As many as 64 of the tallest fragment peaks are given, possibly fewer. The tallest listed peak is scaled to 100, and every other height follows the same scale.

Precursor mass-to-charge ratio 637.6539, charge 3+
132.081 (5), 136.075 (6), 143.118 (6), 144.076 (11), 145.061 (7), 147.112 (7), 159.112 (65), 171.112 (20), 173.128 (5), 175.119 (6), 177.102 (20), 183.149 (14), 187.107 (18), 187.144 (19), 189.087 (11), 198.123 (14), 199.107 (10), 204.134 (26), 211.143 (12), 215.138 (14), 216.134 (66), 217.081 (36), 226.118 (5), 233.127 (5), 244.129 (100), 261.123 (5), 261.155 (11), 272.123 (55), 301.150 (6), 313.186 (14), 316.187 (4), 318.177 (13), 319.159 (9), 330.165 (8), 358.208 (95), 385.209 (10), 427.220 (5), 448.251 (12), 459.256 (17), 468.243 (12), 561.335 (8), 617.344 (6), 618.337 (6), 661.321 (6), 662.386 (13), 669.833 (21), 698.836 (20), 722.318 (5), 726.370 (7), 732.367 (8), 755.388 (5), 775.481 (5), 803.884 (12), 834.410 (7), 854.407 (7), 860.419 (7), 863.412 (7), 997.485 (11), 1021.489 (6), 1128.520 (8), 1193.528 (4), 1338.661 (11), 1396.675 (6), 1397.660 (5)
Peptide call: (cam)-SVSELPIMHQDWLNGK (0.80); alternatively something unlisted (0.20)
Peak labels:
145.06,b1
147.11,y1
187.11,y2-NH3
204.13,y2
216.13,y4²⁺
226.12,b2-H2O
244.13,b2
301.15,y3-NH3
318.18,y3
330.17,int SEL
427.22,int SELP
617.34,y5
661.32,y11-NH3²⁺
669.83,y11²⁺
726.37,y12²⁺
732.37,y6
834.41,y14²⁺
854.41,b14²⁺
860.42,y7
997.49,y8
1128.52,y9
1338.66,y11

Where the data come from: Proteolysis: trypsin. Tandem mass spectra were obtained on Q Exactive by means of HCD fragmentation.